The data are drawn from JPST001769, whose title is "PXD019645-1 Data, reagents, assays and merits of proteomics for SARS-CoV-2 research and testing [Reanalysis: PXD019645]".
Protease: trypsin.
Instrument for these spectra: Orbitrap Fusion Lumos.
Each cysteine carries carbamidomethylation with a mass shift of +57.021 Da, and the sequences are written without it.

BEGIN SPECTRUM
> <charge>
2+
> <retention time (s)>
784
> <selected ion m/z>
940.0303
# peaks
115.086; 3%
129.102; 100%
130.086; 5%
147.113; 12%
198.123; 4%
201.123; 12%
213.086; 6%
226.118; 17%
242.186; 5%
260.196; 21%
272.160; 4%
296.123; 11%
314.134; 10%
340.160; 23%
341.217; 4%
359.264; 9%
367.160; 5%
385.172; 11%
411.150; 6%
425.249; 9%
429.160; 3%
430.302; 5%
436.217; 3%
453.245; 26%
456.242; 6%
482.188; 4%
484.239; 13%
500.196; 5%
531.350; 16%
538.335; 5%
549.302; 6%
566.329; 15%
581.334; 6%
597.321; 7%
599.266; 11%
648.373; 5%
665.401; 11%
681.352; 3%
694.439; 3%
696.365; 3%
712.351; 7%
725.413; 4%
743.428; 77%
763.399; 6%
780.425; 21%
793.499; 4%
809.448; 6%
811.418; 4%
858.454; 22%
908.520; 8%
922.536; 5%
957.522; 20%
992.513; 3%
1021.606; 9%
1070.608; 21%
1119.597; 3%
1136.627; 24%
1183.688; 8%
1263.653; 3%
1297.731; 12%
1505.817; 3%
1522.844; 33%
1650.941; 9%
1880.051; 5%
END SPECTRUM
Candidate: DIKPQNLLVDPDTAVLK
Confidence: 99%
Modifications: none | Formula: C84H143N21O27 | Calculated mass: 1878.0462 Da | Backbone bonds with an ion: 13 of 16 | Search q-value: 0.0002 | Residues whose order the peaks leave open: D1-I2, P4-Q5, P11-D12
Labelled peaks:
| m/z | ion |
|---|---|
| 129.102 | y(1)-H2O |
| 130.086 | y(1)-NH3 |
| 147.113 | y(1) |
| 198.123 | internal PQ-CO |
| 201.123 | a(2) |
| 213.086 | internal DP |
| 226.118 | internal PQ |
| 242.186 | y(2)-H2O |
| 260.196 | y(2) |
| 272.160 | internal TAV |
| 296.123 | internal PDT-H2O |
| 314.134 | internal PDT |
| 340.160 | internal PQN |
| 341.217 | internal NLL |
| 359.264 | y(3) |
| 385.172 | internal PDTA |
| 429.160 | internal DPDT |
| 430.302 | y(4) |
| 453.245 | internal PQNL |
| 484.239 | internal PDTAV |
| 531.350 | y(5) |
| 566.329 | internal PQNLL |
| 597.321 | internal PDTAVL |
| 665.401 | internal PQNLLV |
| 696.365 | b(6) |
| 725.413 | y(7)-H2O |
| 743.428 | y(7) |
| 809.448 | b(7) |
| 858.454 | y(8) |
| 922.536 | b(8) |
| 957.522 | y(9) |
| 1021.606 | b(9) |
| 1070.608 | y(10) |
| 1119.597 | b(10)-NH3 |
| 1136.627 | b(10) |
| 1183.688 | y(11) |
| 1297.731 | y(12) |
| 1505.817 | y(14)-NH3 |
| 1522.844 | y(14) |
| 1650.941 | y(15) |